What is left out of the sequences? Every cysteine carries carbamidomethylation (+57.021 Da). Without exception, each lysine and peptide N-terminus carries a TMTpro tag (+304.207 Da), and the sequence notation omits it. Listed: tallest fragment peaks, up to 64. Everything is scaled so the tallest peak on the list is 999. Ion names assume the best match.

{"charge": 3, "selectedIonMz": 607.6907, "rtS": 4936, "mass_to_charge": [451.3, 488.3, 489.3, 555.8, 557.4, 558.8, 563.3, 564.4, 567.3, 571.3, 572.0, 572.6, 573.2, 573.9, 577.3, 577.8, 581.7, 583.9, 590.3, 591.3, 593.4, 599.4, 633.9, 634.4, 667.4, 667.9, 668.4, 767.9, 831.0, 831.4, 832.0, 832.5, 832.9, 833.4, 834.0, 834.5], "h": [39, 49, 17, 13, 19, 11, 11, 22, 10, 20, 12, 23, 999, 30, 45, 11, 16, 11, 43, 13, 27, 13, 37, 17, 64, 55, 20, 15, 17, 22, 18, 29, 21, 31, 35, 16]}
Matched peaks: 488.3 -> y4; 667.4 -> b9^2+; 489.3 -> y4 iso1
Putative peptide: RLPTMLTTDLSLR, fairly confident, 90%
PTMs: only the fixed ones
Theoretical neutral mass: 1820.0514 Da
Precursor mass error: -0.6 ppm
Explained intensity: 7%
Backbone bonds with an ion: 1 of 12
From protein: Catalase-peroxidase (katG, A0A291Q0V3)
Protein positions: 374-386
Observed mass: 1820.050 Da

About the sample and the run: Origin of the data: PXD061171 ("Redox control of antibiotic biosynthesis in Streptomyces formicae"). The sample was prepared from Streptomyces formicae. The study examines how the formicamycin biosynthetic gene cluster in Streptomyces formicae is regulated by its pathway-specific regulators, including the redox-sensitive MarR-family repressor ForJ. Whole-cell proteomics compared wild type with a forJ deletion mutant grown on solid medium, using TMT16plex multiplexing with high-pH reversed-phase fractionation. Sample conditions: material: whole-cell biomass; medium: SFM agar; time: 5 days growth. Digestion was done with trypsin. How were the spectra acquired? On Orbitrap Eclipse, using CID. Fragment masses are of low resolution, good to about 0.5 m/z.